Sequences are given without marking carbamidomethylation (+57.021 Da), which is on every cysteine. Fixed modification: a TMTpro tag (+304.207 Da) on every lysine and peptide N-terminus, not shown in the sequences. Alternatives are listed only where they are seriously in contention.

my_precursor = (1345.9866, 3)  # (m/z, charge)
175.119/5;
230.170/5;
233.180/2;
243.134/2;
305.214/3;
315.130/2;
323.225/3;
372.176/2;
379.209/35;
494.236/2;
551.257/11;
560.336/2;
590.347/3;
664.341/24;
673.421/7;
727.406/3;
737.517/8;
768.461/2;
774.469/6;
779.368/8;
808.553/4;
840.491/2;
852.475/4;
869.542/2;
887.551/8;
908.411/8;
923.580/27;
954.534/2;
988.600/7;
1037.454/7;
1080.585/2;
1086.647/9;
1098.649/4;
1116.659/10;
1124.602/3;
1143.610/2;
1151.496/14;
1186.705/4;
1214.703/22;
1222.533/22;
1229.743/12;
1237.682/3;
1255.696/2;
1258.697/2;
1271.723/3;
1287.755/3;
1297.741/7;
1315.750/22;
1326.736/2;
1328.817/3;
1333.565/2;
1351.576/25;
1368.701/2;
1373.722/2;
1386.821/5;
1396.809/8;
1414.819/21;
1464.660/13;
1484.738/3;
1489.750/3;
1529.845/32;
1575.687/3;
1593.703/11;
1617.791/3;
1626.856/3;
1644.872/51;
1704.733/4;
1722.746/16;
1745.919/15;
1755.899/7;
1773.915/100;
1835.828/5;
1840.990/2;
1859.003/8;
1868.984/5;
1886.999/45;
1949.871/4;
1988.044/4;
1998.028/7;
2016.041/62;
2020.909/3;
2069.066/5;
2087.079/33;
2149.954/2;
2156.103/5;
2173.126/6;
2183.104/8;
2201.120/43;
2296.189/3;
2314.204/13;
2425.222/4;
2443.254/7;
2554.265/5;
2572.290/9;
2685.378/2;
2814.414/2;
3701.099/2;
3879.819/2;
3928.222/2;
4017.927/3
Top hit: KADYQTVDDEIEANIEEIEANEEDIGDGFR - 99%
Mods: only the fixed ones
Formula: C160[13C]14H269N39[15N]4O66
Calculated monoisotopic mass: 4034.9366 Da
Intensity explained: 86%
Protein match: Calpain-2 catalytic subunit (Capn2, Q07009)
Peaks accounted for: 1773.915 [b10]; 2016.041 [b12]; 1644.872 [b9]; 1886.999 [b11]; 2201.120 [b14]; 379.209 [y3]; 2087.079 [b13]; 1529.845 [b8]; 923.580 [b3]; 1351.576 [y12]; 664.341 [y6]; 1222.533 [y11]; 1315.750 [b6]; 1214.703 [b5]; 1414.819 [b7]; 1722.746 [y15]; 1745.919 [a10]; 1151.496 [y10]; 2314.204 [b15]; 1464.660 [y13]; 1593.703 [y14]; 551.257 [y5]; 2572.290 [b17]; 1086.647 [b4]; 1396.809 [b7-H2O]; 779.368 [y7]; 1859.003 [a11]; 2183.104 [b14-H2O]; 737.517 [b1]; 908.411 [y8]; 1297.741 [b6-H2O]; 1998.028 [b12-H2O]; 2443.254 [b16]; 1037.454 [y9]; 1755.899 [b10-H2O]; 2173.126 [a14]; 1868.984 [b11-H2O]; 175.119 [y1]; 1386.821 [a7]; 1835.828 [y16]; 2069.066 [b13-H2O]; 2554.265 [b17-H2O]; 1949.871 [y17]; 808.553 [b2]; 2425.222 [b16-H2O]; 1988.044 [a12]; 1704.733 [y15-H2O]; 1186.705 [a5]; 1626.856 [b9-H2O]; 2020.909 [y18]; 305.214 [whole tag]; 2296.189 [b15-H2O]; 1575.687 [y14-H2O]; 1287.755 [a6]; 2814.414 [b19]; 243.134 [int(EI)]; 372.176 [int(EIE)]; 494.236 [y4]; 2685.378 [b18]; 1333.565 [y12-H2O]; 2149.954 [y19]; 315.130 [int(EAN)]

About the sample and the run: The specimen is from Rattus norvegicus. Sample conditions: material: hippocampus; time: young adult (8 weeks old at start); tmt mix: ethanol gavage and water gavage rats; fraction: 9. Cleaved with trypsin. The measurements were made on Q Exactive HF.